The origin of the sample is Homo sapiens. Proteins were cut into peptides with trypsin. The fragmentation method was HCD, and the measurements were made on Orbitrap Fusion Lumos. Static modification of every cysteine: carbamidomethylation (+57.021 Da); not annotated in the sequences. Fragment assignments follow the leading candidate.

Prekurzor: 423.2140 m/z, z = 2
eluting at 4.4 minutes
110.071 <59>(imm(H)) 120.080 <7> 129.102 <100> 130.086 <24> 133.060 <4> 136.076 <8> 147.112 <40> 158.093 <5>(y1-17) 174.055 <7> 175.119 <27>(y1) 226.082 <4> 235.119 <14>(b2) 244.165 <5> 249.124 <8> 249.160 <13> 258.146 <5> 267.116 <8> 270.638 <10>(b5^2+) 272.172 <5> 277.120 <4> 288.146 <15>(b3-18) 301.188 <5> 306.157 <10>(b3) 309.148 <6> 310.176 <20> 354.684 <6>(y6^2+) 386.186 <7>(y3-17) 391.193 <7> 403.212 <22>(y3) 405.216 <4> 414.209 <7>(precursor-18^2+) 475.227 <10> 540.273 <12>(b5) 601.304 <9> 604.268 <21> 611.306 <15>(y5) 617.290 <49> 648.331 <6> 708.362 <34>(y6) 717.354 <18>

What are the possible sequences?
HPAHPMR
Estimated probability: 99%
Close rivals: nothing close

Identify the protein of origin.
Plectin (PLEC, Q15149), residues 935 to 941.

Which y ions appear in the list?
y1, y3, y5 and y6.